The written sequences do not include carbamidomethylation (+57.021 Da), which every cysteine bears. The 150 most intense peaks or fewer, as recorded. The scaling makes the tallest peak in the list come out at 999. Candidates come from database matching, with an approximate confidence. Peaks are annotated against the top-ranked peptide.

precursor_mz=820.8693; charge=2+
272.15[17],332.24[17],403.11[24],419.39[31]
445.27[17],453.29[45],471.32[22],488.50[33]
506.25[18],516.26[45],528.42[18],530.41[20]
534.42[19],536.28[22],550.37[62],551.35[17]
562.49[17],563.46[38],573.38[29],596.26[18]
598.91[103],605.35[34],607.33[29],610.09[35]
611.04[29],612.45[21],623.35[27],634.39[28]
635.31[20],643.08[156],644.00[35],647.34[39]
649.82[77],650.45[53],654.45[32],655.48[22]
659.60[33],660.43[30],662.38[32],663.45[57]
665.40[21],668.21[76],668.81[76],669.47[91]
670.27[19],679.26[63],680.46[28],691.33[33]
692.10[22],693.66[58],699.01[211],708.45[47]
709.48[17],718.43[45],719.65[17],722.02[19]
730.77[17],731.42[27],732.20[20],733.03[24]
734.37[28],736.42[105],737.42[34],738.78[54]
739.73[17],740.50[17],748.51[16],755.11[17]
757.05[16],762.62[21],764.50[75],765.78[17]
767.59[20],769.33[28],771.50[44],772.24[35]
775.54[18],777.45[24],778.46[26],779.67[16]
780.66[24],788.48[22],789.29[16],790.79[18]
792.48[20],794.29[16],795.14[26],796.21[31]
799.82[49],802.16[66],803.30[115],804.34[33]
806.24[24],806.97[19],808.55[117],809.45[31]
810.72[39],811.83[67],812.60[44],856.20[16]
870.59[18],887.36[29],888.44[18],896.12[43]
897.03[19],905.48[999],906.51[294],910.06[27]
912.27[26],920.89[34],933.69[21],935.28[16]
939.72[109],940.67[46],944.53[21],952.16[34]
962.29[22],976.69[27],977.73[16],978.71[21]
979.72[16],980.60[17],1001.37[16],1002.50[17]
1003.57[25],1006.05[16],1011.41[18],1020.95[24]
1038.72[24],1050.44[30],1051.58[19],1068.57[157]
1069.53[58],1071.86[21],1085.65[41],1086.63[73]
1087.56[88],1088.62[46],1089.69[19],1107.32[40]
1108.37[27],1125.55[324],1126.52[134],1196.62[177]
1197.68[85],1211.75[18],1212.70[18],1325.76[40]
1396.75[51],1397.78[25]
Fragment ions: b(5) 516.26, y(4) 550.37, y(4) isotope 551.35, b(6) 573.38, y(10)++ 598.91, y(5)-NH3 662.38, y(12)++ 699.01, a(7) 708.45, b(7)-H2O 718.43, b(7) 736.42, b(7) isotope 737.42, y(6) 808.55, y(6) isotope 809.45, y(7) 905.48, y(7) isotope 906.51, b(9)-H2O 944.53, y(8) 1068.57, y(8) isotope 1069.53, y(9) 1125.55, y(9) isotope 1126.52, y(10) 1196.62, y(10) isotope 1197.68, y(12) 1396.75, y(12) isotope 1397.78
Suggested sequence: LMAEAGYPEESCKR
Estimated probability: 99%
Lower-ranked matches: n/a
Modifications: only the fixed ones | Formula: C68H109N19O24S2 | Error: -5.7 ppm | Intensity explained: 44% | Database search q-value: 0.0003 | From protein: Uncharacterized protein (CHLRE_07g345500v5, A0A2K3DKY9) | Residues: 164-177 | Species: Chlamydomonas reinhardtii | Observed mass: 1639.724 Da

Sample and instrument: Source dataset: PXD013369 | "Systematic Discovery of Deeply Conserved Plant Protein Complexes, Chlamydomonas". Sample species: Chlamydomonas reinhardtii. Sample conditions: run type: fraction series; strain: UTEX 2337 (cell wall-less); material: whole cells; extract: nuclear extract (CelLytic PN kit); method: size exclusion fractionation (BioSep-SEC-s4000), Orbitrap Fusion; fraction: 34. The protein sample was treated with trypsin for digestion. The fragment scans are low resolution (about ±0.5 m/z).